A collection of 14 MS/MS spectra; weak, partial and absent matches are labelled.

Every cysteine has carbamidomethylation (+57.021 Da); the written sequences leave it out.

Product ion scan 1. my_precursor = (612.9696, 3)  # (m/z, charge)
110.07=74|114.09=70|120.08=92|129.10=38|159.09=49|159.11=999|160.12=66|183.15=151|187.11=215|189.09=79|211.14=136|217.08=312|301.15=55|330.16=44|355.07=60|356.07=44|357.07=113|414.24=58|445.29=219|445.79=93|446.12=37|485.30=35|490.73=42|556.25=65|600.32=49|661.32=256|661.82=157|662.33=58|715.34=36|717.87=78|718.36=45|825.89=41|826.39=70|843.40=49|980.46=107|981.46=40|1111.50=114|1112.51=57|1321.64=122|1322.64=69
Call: unknown

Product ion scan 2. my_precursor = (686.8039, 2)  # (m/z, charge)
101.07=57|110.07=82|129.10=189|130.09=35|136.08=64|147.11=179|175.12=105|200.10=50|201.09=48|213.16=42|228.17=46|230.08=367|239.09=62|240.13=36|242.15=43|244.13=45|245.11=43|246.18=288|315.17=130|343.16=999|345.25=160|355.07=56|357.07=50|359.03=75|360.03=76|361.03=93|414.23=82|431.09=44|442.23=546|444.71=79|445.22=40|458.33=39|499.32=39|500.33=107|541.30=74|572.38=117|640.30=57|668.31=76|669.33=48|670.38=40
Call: unidentified

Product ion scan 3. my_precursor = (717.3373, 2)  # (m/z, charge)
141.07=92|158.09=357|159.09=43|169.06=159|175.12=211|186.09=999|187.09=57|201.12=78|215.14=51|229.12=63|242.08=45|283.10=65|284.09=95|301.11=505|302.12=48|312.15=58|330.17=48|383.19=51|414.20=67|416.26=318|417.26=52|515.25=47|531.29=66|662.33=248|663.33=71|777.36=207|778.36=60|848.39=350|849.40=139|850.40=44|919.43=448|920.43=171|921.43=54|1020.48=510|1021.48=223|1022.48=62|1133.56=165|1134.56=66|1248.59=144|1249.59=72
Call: AKLVY(ph)NMDELR selected as M+2 (0.90) / AKLVY(ph)N(deam)MDELR selected as M+1 (0.10)
The extra dalton could be deamidation or an isotope peak.
Mods: phosphorylation on Y5
Molecular formula: C59H99N16O21PS
Calculated mass: 1430.6629 Da
Bond coverage: 3 of 10
Interpreted peaks for the leading candidate: [(1020.48, "y(7)"), (158.09, "y(1)-NH3"), (1021.48, "y(7) M+1"), (175.12, "y(1)"), (777.36, "y(6)"), (778.36, "y(6) M+1"), (515.25, "y(4)-NH3")]

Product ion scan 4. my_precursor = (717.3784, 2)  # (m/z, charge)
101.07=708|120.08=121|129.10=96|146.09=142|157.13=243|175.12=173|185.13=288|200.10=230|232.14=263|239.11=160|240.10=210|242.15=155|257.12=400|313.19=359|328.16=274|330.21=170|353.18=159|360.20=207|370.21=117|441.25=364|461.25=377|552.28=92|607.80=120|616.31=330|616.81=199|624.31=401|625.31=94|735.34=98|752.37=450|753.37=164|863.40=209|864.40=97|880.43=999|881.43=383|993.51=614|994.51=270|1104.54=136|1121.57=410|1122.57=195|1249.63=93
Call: no reliable match

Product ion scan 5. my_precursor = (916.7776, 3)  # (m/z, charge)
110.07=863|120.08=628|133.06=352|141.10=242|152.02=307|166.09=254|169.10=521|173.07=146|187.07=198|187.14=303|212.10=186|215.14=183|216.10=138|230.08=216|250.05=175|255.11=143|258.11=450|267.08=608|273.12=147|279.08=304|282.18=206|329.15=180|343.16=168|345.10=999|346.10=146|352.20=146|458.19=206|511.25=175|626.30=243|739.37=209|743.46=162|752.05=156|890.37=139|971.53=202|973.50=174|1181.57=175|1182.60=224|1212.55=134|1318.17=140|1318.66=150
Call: unassigned

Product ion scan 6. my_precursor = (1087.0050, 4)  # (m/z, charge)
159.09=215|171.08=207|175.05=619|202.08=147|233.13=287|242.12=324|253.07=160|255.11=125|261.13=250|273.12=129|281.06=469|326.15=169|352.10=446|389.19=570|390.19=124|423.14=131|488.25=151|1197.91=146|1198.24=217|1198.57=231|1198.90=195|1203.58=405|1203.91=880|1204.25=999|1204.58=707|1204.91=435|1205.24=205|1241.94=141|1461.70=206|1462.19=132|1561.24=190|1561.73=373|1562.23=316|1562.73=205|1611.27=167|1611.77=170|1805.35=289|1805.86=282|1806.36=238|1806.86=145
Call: no confident match

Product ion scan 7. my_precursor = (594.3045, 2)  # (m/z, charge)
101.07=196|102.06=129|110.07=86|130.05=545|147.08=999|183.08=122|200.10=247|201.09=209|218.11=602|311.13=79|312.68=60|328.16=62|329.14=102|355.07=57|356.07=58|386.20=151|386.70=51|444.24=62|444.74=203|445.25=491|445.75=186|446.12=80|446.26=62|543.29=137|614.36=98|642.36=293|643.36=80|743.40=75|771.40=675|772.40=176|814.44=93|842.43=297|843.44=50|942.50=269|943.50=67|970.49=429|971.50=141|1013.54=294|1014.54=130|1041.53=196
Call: Y(ph)VAEALQIAK selected as M+2 (0.98)
Mods: phosphorylation on Y1
Molecular formula: C51H85N12O18P
Calculated mass: 1184.5842 Da
Bond coverage: 5 of 9
Interpreted peaks: [(147.08, "y(1)"), (218.11, "y(2)"), (130.05, "y(1)-NH3"), (942.50, "y(9)"), (200.10, "y(2)-H2O"), (772.40, "y(7)"), (386.20, "a(3)"), (543.29, "b(4)"), (943.50, "y(9) M+1"), (386.70, "y(7)^2+")]

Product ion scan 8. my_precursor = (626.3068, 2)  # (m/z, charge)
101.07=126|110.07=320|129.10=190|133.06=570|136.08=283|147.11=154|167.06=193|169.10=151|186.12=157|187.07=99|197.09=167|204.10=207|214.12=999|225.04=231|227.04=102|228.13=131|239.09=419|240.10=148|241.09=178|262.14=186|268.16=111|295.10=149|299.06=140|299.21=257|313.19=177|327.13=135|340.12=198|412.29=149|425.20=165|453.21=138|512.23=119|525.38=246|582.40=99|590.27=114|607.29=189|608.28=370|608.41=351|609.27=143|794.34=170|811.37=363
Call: no confident match

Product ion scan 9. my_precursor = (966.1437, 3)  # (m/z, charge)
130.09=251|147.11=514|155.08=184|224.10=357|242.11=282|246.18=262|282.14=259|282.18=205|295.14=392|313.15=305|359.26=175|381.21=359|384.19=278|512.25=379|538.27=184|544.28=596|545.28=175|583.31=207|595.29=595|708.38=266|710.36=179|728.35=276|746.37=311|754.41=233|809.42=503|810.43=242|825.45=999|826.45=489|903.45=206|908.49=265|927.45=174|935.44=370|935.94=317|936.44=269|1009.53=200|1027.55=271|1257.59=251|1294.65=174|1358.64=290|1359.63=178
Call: no reliable match

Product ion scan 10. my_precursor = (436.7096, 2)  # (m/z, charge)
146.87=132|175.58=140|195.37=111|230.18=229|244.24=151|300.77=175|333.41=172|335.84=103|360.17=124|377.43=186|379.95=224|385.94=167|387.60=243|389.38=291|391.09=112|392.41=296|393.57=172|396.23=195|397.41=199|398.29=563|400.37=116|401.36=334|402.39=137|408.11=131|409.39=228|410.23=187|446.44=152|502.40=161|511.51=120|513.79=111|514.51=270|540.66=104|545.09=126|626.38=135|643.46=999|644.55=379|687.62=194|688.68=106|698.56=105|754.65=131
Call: KTS(ph)TLDK (0.45) / KTST(ph)LDK (0.45)
Localization is not certain.
Interpreted peaks for the leading candidate: [(643.46, "y(5)"), (644.55, "y(5) M+1"), (230.18, "b(2)"), (397.41, "b(3)"), (244.24, "y(2)-H2O"), (626.38, "y(5)-NH3"), (400.37, "b(4)-H3PO4")]

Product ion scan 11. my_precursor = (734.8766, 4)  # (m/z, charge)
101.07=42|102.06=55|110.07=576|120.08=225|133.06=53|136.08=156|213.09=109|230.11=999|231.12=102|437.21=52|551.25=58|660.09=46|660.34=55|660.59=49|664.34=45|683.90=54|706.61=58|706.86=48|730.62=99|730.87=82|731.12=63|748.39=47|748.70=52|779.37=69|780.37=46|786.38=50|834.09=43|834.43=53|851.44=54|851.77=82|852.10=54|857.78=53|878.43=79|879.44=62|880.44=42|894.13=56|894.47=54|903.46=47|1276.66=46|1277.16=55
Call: unknown

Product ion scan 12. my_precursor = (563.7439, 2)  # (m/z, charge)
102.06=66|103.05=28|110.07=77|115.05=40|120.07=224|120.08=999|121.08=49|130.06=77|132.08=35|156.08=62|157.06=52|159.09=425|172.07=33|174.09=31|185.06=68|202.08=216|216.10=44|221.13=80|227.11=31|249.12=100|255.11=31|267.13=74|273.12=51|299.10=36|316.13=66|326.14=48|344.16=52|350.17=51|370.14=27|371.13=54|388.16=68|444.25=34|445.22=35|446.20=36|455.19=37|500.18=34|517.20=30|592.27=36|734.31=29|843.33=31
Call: not identified

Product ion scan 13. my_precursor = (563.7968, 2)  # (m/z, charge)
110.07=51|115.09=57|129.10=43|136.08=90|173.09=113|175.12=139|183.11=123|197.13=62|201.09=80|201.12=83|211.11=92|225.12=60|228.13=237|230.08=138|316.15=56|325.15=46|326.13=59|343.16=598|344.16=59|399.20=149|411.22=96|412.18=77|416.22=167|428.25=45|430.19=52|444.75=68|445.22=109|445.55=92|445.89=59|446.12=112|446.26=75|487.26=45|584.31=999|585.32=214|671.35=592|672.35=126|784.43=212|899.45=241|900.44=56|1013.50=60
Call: unknown

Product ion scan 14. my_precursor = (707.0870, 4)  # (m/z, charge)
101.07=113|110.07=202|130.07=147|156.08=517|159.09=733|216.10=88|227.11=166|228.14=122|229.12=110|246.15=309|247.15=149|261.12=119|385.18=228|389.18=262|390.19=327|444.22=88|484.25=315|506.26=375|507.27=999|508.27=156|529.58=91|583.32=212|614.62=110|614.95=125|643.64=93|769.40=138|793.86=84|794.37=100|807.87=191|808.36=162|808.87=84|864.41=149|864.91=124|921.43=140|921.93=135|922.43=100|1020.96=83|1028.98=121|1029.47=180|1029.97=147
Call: no confident match

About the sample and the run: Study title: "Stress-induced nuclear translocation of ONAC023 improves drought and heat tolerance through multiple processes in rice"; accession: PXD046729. Biological source: Oryza sativa. The study asks how the rice NAC transcription factor ONAC023 is moved into the nucleus under drought and heat stress. Anti-FLAG immunoprecipitation followed by mass spectrometry was done on seedlings of a line overexpressing FLAG-tagged ONAC023 and on wild-type seedlings, after drought or heat stress, in two repeats, to find interacting proteins. Acquired on LTQ Orbitrap Velos. Fragment m/z values are accurate only to about 0.5.